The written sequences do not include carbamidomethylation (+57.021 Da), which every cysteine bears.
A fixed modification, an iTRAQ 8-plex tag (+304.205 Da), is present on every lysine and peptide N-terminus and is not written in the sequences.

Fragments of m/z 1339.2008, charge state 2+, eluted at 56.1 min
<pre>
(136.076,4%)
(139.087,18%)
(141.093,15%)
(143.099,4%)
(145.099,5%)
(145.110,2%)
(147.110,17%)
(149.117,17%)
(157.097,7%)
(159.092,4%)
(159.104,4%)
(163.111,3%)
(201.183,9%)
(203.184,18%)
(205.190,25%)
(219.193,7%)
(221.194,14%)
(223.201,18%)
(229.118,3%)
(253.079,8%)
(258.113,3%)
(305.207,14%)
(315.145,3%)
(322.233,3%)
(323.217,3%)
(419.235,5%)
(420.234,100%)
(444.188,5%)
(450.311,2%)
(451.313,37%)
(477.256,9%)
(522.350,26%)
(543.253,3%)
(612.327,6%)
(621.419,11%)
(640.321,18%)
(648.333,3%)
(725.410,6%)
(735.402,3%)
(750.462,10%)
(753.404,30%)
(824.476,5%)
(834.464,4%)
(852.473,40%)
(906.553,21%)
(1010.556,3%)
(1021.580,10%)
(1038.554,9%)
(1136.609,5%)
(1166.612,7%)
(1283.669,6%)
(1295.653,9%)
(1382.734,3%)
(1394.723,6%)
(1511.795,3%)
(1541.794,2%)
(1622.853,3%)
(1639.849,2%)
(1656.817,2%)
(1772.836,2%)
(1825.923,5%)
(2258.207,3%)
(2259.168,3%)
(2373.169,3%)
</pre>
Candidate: N[+0.9840]GYLVWQEVFDN[+0.9840]GVEVAK
Est. probability: 99%
Molecular formula: C109[13C]14H185N27[15N]2O37 | Calculated monoisotopic mass: 2676.3897 Da | Mass error: -1.0 ppm | Bonds covered: 16 of 17 | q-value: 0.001 | Precursor neutral mass: 2676.387 Da
Fragment annotation: {"immonium Y": 136.076, "internal GV": 157.097, "immonium W": 159.092, "internal EV": 229.118, "internal WQ": 315.145, "b1": 420.234, "internal WQE": 444.188, "y1": 451.313, "b2": 477.256, "y2": 522.350, "internal VWQE": 543.253, "a3": 612.327, "y3": 621.419, "b3": 640.321, "a4": 725.410, "b4-H2O": 735.402, "y4": 750.462, "b4": 753.404, "a5": 824.476, "b5-H2O": 834.464, "b5": 852.473, "y6": 906.553, "a6": 1010.556, "y7": 1021.580, "b6": 1038.554, "y8": 1136.609, "b7": 1166.612, "y9": 1283.669, "b8": 1295.653, "y10": 1382.734, "b9": 1394.723, "y11": 1511.795, "b10": 1541.794, "y12": 1639.849, "b11": 1656.817, "y13": 1825.923}

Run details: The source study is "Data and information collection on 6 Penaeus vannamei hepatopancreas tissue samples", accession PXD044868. Organism(s): Penaeus vannamei. The sample: material: hepatopancreas; treatment: white spot syndrome virus infection; time: 12 h post infection. Enzyme used for proteolysis: trypsin. What were the spectra measured on? Q Exactive HF.